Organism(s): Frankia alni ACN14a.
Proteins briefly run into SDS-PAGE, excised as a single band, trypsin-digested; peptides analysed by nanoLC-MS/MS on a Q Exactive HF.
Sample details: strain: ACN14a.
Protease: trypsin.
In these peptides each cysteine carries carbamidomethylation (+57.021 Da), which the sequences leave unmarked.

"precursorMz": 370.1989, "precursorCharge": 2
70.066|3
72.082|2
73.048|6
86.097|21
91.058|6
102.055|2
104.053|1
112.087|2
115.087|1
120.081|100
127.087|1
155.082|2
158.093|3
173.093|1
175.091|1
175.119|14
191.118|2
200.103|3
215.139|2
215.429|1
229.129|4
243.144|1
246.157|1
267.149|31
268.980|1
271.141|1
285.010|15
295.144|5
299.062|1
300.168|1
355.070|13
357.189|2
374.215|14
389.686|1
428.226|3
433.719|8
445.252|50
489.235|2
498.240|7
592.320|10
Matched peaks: y1+ +R (175.119); y2+ +A (246.157); y4+ +GA (374.215); y5+ +A (445.252); y6+ +F (592.320); b2+ +FF (295.144); y1-NH3+ (158.093); y2-NH3+ (229.129); y3-NH3+ (300.168); y4-NH3+ (357.189); y5-NH3+ (428.226); a2+ (267.149); int(AGA) (200.103); int(AGAA) (271.141); R-NH3 immonium (112.087); F immonium (120.081)
Best match: FFAGAAR
Probability: 0.99
Calculated monoisotopic mass: 738.3813 Da
Matched intensity: 70%
Bonds covered: 5 of 6
Protein's organism: Frankia alni
Order taken from the database: G4-A5